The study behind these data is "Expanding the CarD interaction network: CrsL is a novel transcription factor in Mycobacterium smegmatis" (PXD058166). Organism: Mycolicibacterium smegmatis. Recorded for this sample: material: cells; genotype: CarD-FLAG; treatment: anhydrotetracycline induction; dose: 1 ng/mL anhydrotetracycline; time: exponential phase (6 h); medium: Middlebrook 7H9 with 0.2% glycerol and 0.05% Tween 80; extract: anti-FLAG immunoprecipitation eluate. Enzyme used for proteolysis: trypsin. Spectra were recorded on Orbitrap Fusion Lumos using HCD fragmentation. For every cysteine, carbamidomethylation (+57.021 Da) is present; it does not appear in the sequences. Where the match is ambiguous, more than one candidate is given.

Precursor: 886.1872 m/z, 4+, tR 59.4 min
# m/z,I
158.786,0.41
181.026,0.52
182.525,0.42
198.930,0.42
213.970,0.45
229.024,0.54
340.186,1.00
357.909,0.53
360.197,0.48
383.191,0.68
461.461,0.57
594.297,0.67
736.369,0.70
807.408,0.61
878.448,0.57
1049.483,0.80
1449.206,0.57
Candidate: AGLSGADVDYLEAHGTGTPLGDPIEVQAAAAAYGAGR
Reliability: 60%
Other contenders: anything else (prob. 40%)
Neutral mass: 3540.720 Da
Fragment matches: internal PIE (340.186) | y4+ (360.197) | internal PLGD (383.191) | y6+ (594.297) | y8+ (736.369) | y9+ (807.408) | y10+ (878.448) | b22++ (1049.483)